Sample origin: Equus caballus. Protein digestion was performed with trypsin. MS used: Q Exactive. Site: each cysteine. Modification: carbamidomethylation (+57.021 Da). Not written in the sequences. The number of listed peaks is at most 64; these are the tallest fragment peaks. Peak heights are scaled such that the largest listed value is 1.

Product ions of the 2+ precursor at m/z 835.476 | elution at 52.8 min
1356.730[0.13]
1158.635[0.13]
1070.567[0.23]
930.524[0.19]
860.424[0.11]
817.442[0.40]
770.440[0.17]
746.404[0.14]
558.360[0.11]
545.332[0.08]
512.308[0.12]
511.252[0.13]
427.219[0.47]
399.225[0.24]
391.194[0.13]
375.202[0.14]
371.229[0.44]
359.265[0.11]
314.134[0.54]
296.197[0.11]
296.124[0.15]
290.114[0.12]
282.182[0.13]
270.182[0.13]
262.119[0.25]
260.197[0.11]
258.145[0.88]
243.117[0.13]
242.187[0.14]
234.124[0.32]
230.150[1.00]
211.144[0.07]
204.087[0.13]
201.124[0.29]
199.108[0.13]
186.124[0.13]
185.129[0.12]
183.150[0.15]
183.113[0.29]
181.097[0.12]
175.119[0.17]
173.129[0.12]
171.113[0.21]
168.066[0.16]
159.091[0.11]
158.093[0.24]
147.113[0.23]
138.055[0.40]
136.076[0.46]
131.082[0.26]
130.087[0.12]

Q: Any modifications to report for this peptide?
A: No, none.

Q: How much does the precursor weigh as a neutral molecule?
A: The m/z less the proton mass (1.00728), all multiplied by 2, is 1668.937 Da.

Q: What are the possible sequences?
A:
1) VTIPTDLIASNGEVLK (confident)

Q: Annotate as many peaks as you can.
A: 130.087: y1-NH3 | 147.113: y1 | 173.129: a2 | 183.113: b2-H2O | 201.124: b2 | 242.187: y2-H2O | 260.197: y2 | 296.124: int PTD-H2O | 296.197: b3-H2O | 314.134: int PTD | 359.265: y3 | 399.225: int GEVL | 427.219: int IPTD | 512.308: b5 | 545.332: y5 | 746.404: y7 | 817.442: y8 | 930.524: y9 | 1158.635: y11 | 1356.730: y13

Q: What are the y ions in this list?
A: y1, y2, y3, y5, y7, y8, y9, y11 and y13.

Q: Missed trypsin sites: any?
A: None.

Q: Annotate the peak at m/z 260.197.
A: Assignment for m/z 260.197: y2, i.e. the last 2 residues (LK), charge 1+.